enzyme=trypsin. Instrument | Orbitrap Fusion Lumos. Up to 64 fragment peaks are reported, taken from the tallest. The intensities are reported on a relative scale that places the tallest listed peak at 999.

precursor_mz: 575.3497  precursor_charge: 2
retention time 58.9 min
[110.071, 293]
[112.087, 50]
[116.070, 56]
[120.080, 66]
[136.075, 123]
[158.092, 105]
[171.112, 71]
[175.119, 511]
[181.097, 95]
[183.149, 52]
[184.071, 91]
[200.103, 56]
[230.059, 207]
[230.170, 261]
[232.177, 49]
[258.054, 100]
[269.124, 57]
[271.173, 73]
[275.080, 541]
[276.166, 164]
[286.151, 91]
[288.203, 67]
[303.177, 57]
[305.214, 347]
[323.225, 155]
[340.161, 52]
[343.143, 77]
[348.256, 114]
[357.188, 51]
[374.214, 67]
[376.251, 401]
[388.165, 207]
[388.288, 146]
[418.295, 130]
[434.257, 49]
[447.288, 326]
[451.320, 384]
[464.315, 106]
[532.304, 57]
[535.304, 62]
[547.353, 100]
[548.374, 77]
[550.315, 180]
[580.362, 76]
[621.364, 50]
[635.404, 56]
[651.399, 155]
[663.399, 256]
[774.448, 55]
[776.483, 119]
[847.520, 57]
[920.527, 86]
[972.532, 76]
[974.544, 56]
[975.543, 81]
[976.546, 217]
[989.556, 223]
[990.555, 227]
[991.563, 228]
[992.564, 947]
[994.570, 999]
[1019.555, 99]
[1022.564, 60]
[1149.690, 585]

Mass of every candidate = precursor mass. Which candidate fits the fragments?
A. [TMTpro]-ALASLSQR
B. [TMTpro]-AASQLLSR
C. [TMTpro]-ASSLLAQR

Candidate C.

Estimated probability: 99%
Fragment assignments: 1149.690 [precursor], 175.119 [y(1)], 376.251 [b(1)], 305.214 [whole tag], 663.399 [b(4)], 550.315 [b(3)], 776.483 [b(5)], 348.256 [a(1)], 158.092 [y(1)-NH3], 286.151 [y(2)-NH3], 374.214 [y(3)], 532.304 [b(3)-H2O], 303.177 [y(2)], 847.520 [b(6)], 635.404 [a(4)], 774.448 [y(7)], 357.188 [y(3)-NH3], 112.087 [R-NH3 immonium]